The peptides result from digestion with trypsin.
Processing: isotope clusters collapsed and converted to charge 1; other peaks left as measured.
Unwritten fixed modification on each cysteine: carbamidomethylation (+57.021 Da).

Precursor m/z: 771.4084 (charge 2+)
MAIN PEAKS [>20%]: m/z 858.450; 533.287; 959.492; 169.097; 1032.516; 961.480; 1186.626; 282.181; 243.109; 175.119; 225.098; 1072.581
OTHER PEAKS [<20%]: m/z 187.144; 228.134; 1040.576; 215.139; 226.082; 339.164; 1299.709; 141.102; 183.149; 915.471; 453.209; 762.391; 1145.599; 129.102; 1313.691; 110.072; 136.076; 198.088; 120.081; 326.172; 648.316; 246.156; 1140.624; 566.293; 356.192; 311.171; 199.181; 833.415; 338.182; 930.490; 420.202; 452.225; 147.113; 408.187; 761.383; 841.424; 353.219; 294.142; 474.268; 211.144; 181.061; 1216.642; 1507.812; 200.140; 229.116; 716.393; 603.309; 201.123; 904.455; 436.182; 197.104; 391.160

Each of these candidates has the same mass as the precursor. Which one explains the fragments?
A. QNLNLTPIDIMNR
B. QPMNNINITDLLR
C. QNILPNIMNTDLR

A = QNLNLTPIDIMNR.

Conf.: high, 99%
Fragment ions: 175.119 [y1], 420.202 [y3], 533.287 [y4], 648.316 [y5], 858.450 [y7], 959.492 [y8], 1072.581 [y9], 1186.626 [y10], 1299.709 [y11], 243.109 [b2], 356.192 [b3], 841.424 [y7-NH3], 225.098 [b2-H2O], 226.082 [b2-NH3], 338.182 [b3-H2O], 339.164 [b3-NH3], 452.225 [b4-H2O], 453.209 [b4-NH3], 566.293 [b5-NH3], 183.149 [PI-CO internal], 187.144 [LT-CO internal], 200.140 [NL-CO internal], 201.123 [ID-CO internal], 211.144 [PI internal], 215.139 [LT internal], 228.134 [NL internal], 229.116 [ID internal], 326.172 [PID internal]